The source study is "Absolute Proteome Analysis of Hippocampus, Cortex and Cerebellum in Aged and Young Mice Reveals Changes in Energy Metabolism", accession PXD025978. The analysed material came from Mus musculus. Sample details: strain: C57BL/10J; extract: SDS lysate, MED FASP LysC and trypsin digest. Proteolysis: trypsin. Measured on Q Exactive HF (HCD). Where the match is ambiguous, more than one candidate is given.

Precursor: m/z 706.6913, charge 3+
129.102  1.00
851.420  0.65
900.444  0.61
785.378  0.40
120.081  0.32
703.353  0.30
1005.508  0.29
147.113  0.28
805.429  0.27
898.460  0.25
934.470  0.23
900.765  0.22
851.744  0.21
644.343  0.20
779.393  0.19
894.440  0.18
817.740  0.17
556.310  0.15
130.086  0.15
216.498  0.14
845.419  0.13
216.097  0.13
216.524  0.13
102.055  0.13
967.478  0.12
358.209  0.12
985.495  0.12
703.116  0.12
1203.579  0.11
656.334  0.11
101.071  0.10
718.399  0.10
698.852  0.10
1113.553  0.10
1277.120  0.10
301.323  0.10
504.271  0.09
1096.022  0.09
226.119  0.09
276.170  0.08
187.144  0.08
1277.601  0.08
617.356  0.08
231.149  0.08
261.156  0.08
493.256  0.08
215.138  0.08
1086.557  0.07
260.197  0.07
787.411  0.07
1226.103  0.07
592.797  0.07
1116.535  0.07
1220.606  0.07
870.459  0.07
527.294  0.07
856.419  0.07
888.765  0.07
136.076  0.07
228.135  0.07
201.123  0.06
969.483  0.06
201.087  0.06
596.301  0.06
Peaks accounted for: y1 (147.113), y2 (260.197), y4 (504.271), y5 (617.356), y6 (718.399), y7 (805.429), y8 (934.470), y9 (1005.508), y11 (1220.606), b4 (527.294), b5 (656.334), b6 (785.378), b7 (898.460), b8 (985.495), b8++ (493.256), b9 (1113.553), b10++ (592.797), y1-H2O (129.102), y1-NH3 (130.086), y7-H2O (787.411), y10-NH3 (1116.535), y11-NH3 (1203.579), y15-H2O++ (851.420), b8-H2O (967.478), b15-H2O++ (856.419), a1 (102.055), internal TI-CO (187.144), internal AE (201.087), internal LS (201.123), internal TI (215.138), internal SQ (216.097), immonium Q (101.071)
Best hit: ERLQEELSQAESTIDELK (confidence 99%)
Matched intensity: 55% | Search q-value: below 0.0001 | Protein: Dynactin subunit 1 (Dctn1, O08788) | Protein positions: 410-427